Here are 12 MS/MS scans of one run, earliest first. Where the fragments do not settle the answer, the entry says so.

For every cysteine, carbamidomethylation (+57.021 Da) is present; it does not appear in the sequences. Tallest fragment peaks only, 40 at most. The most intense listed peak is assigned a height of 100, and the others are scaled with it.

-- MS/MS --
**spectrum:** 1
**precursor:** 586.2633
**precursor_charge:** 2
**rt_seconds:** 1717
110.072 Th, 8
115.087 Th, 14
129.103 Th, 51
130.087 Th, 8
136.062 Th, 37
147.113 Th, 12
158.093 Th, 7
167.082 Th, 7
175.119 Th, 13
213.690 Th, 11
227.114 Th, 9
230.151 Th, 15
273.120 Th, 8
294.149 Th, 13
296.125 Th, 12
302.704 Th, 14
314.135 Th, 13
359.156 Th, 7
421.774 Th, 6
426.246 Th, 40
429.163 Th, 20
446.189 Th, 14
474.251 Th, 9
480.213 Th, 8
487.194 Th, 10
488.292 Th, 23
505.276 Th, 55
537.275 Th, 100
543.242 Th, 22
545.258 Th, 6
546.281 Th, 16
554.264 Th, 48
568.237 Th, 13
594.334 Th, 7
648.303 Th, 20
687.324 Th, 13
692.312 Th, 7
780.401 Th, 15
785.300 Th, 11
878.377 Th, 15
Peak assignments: 147.113 [y1 +K] | 294.149 [y2 +M(ox)] | 480.213 [y4 +GE] | 648.303 [y6 +PA] | 692.312 [b6] | 878.377 [b8 +GE] | 129.103 [y1-H2O] | 130.087 [y1-NH3] | 230.151 [y2-CH4SO] | 227.114 [b2-NH3] | 426.246 [b4-H3PO4] | 594.334 [b6-H3PO4] | 780.401 [b8-H3PO4] | 537.275 [parent-H3PO4++] | 554.264 [parent-CH4SO++]
Possible sequences: {"SRLS(ph)PAGEM(ox)K": "80%"}
Precursor neutral mass: 1170.512 Da

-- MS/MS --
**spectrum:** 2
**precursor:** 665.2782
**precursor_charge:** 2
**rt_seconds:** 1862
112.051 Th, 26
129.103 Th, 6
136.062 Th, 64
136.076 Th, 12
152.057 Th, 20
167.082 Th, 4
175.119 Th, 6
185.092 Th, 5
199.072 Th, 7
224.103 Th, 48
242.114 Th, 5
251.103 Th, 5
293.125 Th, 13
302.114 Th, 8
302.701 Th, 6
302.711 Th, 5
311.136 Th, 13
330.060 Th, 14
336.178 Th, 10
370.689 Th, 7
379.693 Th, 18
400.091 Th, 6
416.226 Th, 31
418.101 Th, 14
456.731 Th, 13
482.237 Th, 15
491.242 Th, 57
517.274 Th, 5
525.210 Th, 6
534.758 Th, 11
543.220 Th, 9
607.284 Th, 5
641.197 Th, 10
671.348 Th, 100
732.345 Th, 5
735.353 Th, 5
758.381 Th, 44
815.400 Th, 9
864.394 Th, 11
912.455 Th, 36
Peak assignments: 175.119 [y1 +R] | 416.226 [y4 +PGS] | 517.274 [y5 +T] | 671.348 [y7 +PG] | 336.178 [y7++] | 758.381 [y8 +S] | 379.693 [y8++] | 815.400 [y9 +G] | 912.455 [y10 +P] | 456.731 [y10++] | 251.103 [b2 +YS] | 418.101 [b3 +S(ph)] | 370.689 [y8-H2O++] | 491.242 [y11-H3PO4++] | 534.758 [y12-H3PO4++] | 400.091 [b3-H2O] | 641.197 [b6-H2O] | 167.082 [int. SP-H2O] | 185.092 [int. SP] | 224.103 [int. PGS-H2O] | 242.114 [int. PGS] | 136.076 [Imm-Y]
Possible sequences: {"YSS(ph)PGSPGTPGSR": "99%"}
Calculated monoisotopic mass: 1328.5398 Da
Precursor neutral mass: 1328.542 Da
Cleavage: one end was not made by the enzyme

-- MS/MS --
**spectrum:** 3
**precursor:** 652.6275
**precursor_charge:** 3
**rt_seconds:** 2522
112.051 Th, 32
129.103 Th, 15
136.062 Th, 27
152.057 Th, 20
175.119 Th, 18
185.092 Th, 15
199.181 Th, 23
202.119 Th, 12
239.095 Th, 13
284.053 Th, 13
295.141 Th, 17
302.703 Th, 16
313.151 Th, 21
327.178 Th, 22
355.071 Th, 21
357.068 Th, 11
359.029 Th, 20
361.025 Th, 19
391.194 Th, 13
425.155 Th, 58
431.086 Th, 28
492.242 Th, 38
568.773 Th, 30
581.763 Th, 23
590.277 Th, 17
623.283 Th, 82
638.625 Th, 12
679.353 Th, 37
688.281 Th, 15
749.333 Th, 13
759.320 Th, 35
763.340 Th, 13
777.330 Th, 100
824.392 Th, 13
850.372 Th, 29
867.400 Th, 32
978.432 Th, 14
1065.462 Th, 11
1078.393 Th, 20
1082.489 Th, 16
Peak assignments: 175.119 [y1 +R] | 391.194 [y3 +SE] | 492.242 [y4 +T] | 623.283 [y5 +M] | 1082.489 [y9] | 590.277 [y10++ +P] | 425.155 [b3 +S(ph)RT] | 777.330 [b7] | 978.432 [y8-NH3] | 1065.462 [y9-NH3] | 581.763 [y10-NH3++] | 327.178 [b3-H3PO4] | 688.281 [b6-H2O] | 679.353 [b7-H3PO4] | 759.320 [b7-H2O] | 749.333 [a7] | 185.092 [int. PS]
Possible sequences: {"S(ph)RTPPSAPSQ(deam)SRMTSER": "85%"}
Calculated monoisotopic mass: 1954.8568 Da
Precursor neutral mass: 1954.861 Da

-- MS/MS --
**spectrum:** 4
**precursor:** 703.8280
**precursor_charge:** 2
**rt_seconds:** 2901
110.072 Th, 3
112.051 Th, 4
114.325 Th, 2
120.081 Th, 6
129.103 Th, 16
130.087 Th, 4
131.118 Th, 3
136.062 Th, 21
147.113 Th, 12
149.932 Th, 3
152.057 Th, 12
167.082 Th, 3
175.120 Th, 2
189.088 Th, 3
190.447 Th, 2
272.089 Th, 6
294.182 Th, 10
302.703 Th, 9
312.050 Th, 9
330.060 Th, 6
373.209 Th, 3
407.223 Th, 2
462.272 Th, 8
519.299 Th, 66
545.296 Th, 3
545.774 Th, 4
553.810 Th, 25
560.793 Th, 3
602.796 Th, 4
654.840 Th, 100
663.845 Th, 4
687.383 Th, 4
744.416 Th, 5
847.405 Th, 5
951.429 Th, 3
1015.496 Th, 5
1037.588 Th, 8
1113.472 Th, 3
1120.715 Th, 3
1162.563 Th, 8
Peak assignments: 147.113 [y1 +K] | 294.182 [y2 +F] | 462.272 [y4 +PA] | 687.383 [y6 +PQ] | 1037.588 [y9 +PPR] | 519.299 [y9++] | 602.796 [y10++ +S(ph)] | 1113.472 [b10] | 129.103 [y1-H2O] | 130.087 [y1-NH3] | 553.810 [y10-H3PO4++] | 272.089 [b3-H3PO4] | 847.405 [b8-H3PO4] | 1015.496 [b10-H3PO4] | 1162.563 [b11-H3PO4] | 654.840 [parent-H3PO4++] | 120.081 [Imm-F]
Possible sequences: {"SDS(ph)PPRPQPAFK": "90%"}
Calculated monoisotopic mass: 1405.6391 Da
Precursor neutral mass: 1405.641 Da
Cleavage: one end was not made by the enzyme

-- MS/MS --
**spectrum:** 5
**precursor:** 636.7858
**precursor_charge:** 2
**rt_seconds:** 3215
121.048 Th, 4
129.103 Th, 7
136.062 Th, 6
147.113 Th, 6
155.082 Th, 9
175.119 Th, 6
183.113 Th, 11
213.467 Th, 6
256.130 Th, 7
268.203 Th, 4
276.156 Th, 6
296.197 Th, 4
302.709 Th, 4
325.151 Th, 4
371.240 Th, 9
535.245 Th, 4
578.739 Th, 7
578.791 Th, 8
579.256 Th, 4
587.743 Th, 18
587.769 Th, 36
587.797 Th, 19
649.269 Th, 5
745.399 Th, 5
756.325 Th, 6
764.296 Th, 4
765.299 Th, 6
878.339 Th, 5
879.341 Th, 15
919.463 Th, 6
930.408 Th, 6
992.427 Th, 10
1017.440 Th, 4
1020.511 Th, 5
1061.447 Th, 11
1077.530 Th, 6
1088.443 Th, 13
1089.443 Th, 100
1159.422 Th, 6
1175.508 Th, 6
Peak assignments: 175.119 [y1 +R] | 371.240 [y3 +PV] | 930.408 [y8] | 1017.440 [y9 +S] | 1175.508 [y11 +GT] | 155.082 [b2 +PG] | 256.130 [b3 +T] | 745.399 [y7-H3PO4] | 919.463 [y9-H3PO4] | 1020.511 [y10-H3PO4] | 1077.530 [y11-H3PO4] | 579.256 [y11-H2O++] | 325.151 [b4-H2O] | 587.797 [parent-H3PO4++]
Possible sequences: {"PGTSSGTFS(ph)PVR": "75%", "PGTSSGT(ph)FSPVR": "15%", "PGTSS(ph)GTFSPVR": "5%"}
The doubt is over which residue is modified.
Precursor neutral mass: 1271.557 Da

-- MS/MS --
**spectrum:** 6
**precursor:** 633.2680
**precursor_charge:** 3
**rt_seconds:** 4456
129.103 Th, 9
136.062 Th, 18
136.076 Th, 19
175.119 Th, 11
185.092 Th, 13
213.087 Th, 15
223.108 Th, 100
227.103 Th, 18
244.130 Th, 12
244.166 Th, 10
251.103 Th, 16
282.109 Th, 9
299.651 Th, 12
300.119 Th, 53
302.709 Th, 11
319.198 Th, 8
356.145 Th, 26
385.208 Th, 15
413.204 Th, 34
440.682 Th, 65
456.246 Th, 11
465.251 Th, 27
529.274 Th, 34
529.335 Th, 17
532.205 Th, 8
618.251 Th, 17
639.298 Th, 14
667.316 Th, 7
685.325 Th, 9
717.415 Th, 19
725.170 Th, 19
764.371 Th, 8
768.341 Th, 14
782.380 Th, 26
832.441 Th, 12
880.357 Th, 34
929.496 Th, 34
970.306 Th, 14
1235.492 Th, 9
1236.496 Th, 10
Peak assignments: 175.119 [y1 +R] | 529.274 [y4 +PQE] | 880.357 [y7 +PSS(ph)] | 440.682 [y7++] | 1235.492 [y10 +PEE] | 618.251 [y10++] | 251.103 [b2 +SY] | 299.651 [y5-H3PO4++] | 685.325 [y6-H3PO4] | 782.380 [y7-H3PO4] | 532.205 [b5-H2O] | 223.108 [a2] | 185.092 [int. PS] | 227.103 [int. PE] | 282.109 [int. PSD-H2O] | 300.119 [int. PSD] | 356.145 [int. PEE] | 413.204 [int. PSDL] | 639.298 [int. PSDLPE] | 136.076 [Imm-Y] | 1236.496 [y10 isotope]
Possible sequences: {"SYPSDLPEEPSS(ph)PQER": "85%"}
Calculated monoisotopic mass: 1896.7779 Da
Precursor neutral mass: 1896.782 Da
Cleavage: one end was not made by the enzyme

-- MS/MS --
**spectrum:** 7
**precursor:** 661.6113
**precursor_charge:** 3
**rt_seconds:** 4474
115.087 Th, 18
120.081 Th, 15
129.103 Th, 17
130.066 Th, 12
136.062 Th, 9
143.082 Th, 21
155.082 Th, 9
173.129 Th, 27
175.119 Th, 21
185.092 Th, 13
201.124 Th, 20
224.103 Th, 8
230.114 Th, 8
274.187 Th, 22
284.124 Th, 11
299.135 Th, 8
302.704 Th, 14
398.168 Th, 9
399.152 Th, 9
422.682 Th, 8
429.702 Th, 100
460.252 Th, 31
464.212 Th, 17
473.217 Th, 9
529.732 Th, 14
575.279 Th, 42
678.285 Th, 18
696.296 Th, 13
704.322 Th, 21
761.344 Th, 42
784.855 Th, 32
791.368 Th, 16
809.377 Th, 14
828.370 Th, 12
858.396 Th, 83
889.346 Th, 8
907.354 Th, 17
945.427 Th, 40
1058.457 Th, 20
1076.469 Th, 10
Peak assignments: 175.119 [y1 +R] | 274.187 [y2 +V] | 460.252 [y4 +GE] | 575.279 [y5 +N(deam)] | 704.322 [y6 +E] | 761.344 [y7 +G] | 858.396 [y8 +P] | 429.702 [y8++] | 945.427 [y9 +S] | 473.217 [y9++] | 1076.469 [y10 +M] | 143.082 [b2 +AA] | 230.114 [b3 +S] | 907.354 [b9] | 464.212 [y9-H2O++] | 1058.457 [y10-H2O] | 529.732 [y10-H2O++] | 784.855 [y15-H2O++] | 828.370 [y16-H3PO4++] | 299.135 [b4-H3PO4] | 696.296 [b8-H3PO4] | 809.377 [b9-H3PO4] | 889.346 [b9-H2O] | 115.087 [a2] | 155.082 [int. PG] | 185.092 [int. SP] | 284.124 [int. PGE] | 398.168 [int. PDGQ] | 399.152 [int. PGEN(deam)]
Possible sequences: {"AASS(ph)PDGQLMSPGEN(deam)GEVR": "90%"}
Calculated monoisotopic mass: 1981.8089 Da
Precursor neutral mass: 1981.812 Da

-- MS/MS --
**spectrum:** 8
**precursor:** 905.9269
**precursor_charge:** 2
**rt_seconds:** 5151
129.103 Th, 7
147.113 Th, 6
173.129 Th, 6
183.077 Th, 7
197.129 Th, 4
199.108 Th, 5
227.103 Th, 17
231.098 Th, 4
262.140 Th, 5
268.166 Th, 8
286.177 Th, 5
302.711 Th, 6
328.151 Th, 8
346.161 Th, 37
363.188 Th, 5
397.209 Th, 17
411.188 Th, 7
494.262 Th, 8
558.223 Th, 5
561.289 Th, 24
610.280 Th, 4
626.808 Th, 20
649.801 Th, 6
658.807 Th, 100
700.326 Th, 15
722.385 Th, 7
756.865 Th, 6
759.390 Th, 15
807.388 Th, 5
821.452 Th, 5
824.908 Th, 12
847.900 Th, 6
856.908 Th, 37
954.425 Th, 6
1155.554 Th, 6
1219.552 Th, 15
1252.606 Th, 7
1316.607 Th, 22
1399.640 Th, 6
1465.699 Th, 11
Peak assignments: 346.161 [y3 +PET] | 722.385 [b6] | 821.452 [b7 +V] | 1465.699 [b13] | 231.098 [y2-H2O] | 328.151 [y3-H2O]
Possible sequences: {"KTS(ph)LVIVESADNQPET": "40%", "KT(ph)SLVIVESADNQPET": "20%"}
The doubt is over which residue is modified.
Precursor neutral mass: 1809.839 Da

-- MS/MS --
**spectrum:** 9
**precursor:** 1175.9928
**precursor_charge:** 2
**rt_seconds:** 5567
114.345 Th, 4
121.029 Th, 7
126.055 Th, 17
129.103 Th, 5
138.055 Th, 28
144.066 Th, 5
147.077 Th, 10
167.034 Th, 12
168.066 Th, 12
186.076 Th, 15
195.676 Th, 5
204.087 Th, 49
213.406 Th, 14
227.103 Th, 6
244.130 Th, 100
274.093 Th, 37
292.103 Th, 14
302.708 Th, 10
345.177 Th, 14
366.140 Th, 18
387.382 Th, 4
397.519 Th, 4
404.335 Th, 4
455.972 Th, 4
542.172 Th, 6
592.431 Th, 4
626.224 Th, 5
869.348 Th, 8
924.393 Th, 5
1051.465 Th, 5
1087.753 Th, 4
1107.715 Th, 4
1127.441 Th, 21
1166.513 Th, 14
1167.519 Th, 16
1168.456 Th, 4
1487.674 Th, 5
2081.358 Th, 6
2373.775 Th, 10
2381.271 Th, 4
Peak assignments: 147.077 [y1 +Q] | 244.130 [y2 +P] | 345.177 [y3 +T] | 869.348 [y8] | 1166.513 [y11 +PTV] | 227.103 [y2-NH3] | 1167.519 [y11 isotope]
Possible sequences: {"TASISSSPSEGT(ph)PTVGSYGCTPQ": "25%", "TASISSS(ph)PSEGTPTVGSYGCTPQ": "15%", "TASISSSPS(ph)EGTPTVGSYGCTPQ": "5%"}
The doubt is over which residue is modified.
Precursor neutral mass: 2349.971 Da

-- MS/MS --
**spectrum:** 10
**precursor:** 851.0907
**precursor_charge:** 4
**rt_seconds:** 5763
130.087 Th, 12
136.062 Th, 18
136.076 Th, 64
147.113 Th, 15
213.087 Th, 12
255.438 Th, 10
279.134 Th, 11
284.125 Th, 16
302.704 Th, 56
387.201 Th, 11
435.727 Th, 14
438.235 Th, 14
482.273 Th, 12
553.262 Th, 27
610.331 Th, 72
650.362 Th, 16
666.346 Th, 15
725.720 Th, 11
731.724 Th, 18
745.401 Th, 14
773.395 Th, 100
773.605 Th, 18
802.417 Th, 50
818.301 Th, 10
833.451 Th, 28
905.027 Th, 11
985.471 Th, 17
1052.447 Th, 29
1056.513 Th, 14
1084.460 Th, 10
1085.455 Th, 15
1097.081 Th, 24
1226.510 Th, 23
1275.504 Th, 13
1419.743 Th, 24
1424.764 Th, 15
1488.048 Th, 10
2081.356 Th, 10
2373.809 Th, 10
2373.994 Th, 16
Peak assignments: 147.113 [y1 +K] | 438.235 [y4 +GAY] | 553.262 [y5 +N(deam)] | 666.346 [y6 +L] | 482.273 [b4] | 610.331 [b5 +Q] | 773.395 [b6 +Y] | 387.201 [b6++] | 435.727 [b7++ +P] | 985.471 [b8 +D] | 1056.513 [b9 +A] | 130.087 [y1-NH3] | 745.401 [a6] | 213.087 [int. PD] | 284.125 [int. PDA] | 136.076 [Imm-Y]
Possible sequences: {"RPDIQYPDAT(ph)DEDIT(ph)SHM(ox)ESEELN(deam)GAYK": "90%"}
Calculated monoisotopic mass: 3400.3368 Da
Precursor neutral mass: 3400.334 Da

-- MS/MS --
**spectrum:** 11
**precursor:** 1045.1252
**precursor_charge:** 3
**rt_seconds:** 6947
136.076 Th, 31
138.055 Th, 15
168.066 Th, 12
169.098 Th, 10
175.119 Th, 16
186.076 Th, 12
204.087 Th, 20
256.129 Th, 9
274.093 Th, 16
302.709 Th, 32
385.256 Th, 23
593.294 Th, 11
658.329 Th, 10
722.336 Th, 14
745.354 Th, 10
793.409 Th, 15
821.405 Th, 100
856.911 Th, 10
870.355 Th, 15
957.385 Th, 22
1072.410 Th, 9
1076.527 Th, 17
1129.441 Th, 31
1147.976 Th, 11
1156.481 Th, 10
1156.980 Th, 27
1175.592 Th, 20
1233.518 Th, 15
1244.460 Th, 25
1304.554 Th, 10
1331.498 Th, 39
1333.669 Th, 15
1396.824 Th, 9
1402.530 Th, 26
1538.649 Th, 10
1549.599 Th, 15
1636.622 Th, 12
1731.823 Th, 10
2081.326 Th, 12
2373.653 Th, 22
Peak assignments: 175.119 [y1 +R] | 385.256 [y3 +PL] | 870.355 [y7] | 957.385 [y8 +S] | 1072.410 [y9 +D] | 1129.441 [y10 +G] | 1244.460 [y11 +D] | 1331.498 [y12 +S] | 1402.530 [y13 +A] | 1549.599 [y14 +F] | 1636.622 [y15 +S] | 1156.481 [y22++] | 593.294 [b5] | 722.336 [b6 +E] | 821.405 [b7 +V] | 1076.527 [b10 +PAS] | 1175.592 [b11 +V] | 1333.669 [b13 +TG] | 1233.518 [y12-H3PO4] | 1304.554 [y13-H3PO4] | 1538.649 [y15-H3PO4] | 1147.976 [y22-NH3++] | 658.329 [b13-H2O++] | 856.911 [b16-H2O++] | 793.409 [a7] | 169.098 [int. PA] | 256.129 [int. PAS] | 136.076 [Imm-Y] | 1156.980 [y22++ isotope]
Possible sequences: {"KYSDVEVPASVTGYSFASDGDSGTCS(ph)PLR as its M+1 isotope": "90%", "KYSDVEVPASVTGYSFASDGDSGT(ph)CSPLR as its M+1 isotope": "5%"}
The doubt is over which residue is modified.
Calculated monoisotopic mass: 3131.3431 Da
Precursor neutral mass: 3132.354 Da (M+1 peak)

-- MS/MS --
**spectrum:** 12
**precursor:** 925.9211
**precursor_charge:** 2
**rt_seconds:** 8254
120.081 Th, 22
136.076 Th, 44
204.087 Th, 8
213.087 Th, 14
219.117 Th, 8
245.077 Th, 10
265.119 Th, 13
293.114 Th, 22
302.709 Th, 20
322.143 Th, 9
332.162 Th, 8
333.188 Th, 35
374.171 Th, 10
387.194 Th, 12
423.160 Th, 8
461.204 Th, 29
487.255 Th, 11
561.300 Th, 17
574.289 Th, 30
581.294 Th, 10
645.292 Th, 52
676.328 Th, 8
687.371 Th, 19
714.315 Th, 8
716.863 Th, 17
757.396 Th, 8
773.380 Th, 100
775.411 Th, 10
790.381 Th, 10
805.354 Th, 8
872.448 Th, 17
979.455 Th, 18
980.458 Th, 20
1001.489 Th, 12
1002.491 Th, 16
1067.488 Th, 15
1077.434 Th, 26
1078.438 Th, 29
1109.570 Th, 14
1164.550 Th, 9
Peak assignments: 322.143 [y3 +M(ox)VG] | 645.292 [y6 +PPE] | 1077.434 [y10] | 332.162 [b3 +SPF] | 461.204 [b4 +E] | 574.289 [b5 +I] | 687.371 [b6 +I] | 581.294 [y6-CH4SO] | 714.315 [y7-H3PO4] | 979.455 [y10-H3PO4] | 374.171 [int. PFE] | 487.255 [int. PFEI] | 120.081 [Imm-F] | 980.458 [y10-H3PO4 isotope] | 1078.438 [y10 isotope]
Possible sequences: {"SPFEIISPPAS(ph)PPEM(ox)VG": "98%"}
Calculated monoisotopic mass: 1849.8209 Da
Precursor neutral mass: 1849.828 Da
Cleavage: one end was not made by the enzyme

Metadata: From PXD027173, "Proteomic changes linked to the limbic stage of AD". The sample was sourced from Homo sapiens. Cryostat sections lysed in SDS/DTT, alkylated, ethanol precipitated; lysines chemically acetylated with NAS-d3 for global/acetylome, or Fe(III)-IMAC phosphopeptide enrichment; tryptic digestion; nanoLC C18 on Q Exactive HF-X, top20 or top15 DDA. Sample details: material: brain tissue, hippocampal formation; clinical group: Alzheimer's disease (Braak stage III-IV); extract: Fe(III)-IMAC phosphopeptide enrichment. Digestion enzyme: trypsin. The experiment used HCD for fragmentation.